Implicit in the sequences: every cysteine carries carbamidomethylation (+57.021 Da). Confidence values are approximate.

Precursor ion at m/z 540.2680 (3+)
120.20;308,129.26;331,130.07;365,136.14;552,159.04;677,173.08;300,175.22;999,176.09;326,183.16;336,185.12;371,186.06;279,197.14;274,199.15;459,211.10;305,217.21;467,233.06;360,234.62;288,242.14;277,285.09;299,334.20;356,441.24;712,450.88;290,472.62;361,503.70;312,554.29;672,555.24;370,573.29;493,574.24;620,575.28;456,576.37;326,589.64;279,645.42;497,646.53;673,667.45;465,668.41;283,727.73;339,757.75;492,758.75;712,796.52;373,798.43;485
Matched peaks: 175.22 = y1; 441.24 = y3; 554.29 = y4; 667.45 = y5; 796.52 = y6; 472.62 = y7++; 334.20 = b3; 589.64 = b11++; 159.04 = a2; 120.20 = immonium F
Leading candidate: ADM(ox)LTGAFELLHER, 99%
Theoretical neutral mass: 1617.7821 Da
Error: +0.0 ppm
Bonds covered: 7 of 13

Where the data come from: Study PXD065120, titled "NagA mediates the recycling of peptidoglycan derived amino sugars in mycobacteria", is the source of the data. Organism: Mycolicibacterium smegmatis. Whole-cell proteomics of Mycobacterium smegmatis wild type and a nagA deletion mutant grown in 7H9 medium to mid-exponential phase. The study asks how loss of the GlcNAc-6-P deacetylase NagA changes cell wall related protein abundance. Sample details: material: whole cells; medium: Middlebrook 7H9; time: mid-exponential phase (OD600 0.8); genotype: wild type. Proteins were cut into peptides with trypsin. Acquired on Orbitrap Fusion. Low-resolution MS/MS; allow 0.5 m/z on fragment masses.